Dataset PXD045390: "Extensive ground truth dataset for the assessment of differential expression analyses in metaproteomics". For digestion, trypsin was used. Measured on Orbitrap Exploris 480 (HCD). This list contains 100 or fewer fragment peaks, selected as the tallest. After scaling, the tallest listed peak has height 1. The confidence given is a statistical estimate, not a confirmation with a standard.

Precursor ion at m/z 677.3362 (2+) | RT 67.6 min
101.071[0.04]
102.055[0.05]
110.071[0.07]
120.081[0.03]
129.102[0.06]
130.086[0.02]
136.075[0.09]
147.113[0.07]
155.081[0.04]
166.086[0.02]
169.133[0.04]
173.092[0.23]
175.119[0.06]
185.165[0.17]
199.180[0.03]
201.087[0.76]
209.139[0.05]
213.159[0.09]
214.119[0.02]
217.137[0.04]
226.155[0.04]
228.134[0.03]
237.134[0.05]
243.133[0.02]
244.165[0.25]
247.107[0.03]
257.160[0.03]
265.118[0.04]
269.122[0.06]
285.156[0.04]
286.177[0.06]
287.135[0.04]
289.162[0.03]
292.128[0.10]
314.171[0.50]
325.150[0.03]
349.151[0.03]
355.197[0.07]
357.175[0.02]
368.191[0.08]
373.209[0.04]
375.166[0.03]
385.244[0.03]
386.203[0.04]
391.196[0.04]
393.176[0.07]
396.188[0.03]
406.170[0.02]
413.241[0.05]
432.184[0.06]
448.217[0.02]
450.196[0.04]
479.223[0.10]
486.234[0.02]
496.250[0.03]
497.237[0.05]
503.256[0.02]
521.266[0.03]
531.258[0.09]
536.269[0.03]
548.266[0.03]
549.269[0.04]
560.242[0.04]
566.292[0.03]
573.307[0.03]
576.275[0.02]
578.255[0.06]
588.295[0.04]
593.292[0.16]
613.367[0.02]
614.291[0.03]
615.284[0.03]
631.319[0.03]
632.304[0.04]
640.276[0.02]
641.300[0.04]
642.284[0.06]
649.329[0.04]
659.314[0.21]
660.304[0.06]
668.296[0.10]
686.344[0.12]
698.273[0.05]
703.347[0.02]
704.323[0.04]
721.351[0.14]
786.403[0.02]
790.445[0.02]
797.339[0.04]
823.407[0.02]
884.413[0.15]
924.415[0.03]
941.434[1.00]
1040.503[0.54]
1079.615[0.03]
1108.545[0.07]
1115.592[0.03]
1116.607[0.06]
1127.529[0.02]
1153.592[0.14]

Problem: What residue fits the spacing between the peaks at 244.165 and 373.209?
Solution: The match is glutamate (E): gap 129.044, residue mass 129.043.

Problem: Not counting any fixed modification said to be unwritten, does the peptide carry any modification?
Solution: None to report.

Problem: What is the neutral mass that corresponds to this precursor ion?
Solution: Result 1352.658 Da; calc: (m/z − 1.00728) × 2.

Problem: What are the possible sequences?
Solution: AEIVGYQGYEPK (very strong, 99%)

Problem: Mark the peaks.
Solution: 101.071 Q immonium | 102.055 E immonium | 129.102 y1-H2O | 130.086 y1-NH3 | 136.075 Y immonium | 147.113 y1 | 173.092 a2 | 185.165 internal IV-CO | 201.087 b2 | 213.159 internal IV | 226.155 y2-H2O | 243.133 internal EI | 244.165 y2 | 286.177 a3 | 292.128 internal YQ | 314.171 b3 | 349.151 internal GYQ | 355.197 y3-H2O | 373.209 y3 | 385.244 a4 | 406.170 internal GYQG | 413.241 b4 | 448.217 internal VGYQ | 536.269 y4 | 593.292 y5 | 704.323 y6-NH3 | 721.351 y6 | 884.413 y7 | 924.415 y8-NH3 | 941.434 y8 | 1040.503 y9 | 1153.592 y10

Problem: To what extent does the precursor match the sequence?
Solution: The theoretical value, m/z 677.3379, yields a relative error of -2.5 ppm.

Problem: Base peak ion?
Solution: m/z 941.434 is assigned as y8, that is, the last 8 residues (GYQGYEPK), charge 1+.

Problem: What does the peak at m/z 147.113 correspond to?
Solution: Identity of m/z 147.113: y1 - the last residue (K), charge 1+.

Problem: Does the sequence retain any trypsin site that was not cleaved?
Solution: The peptide contains none.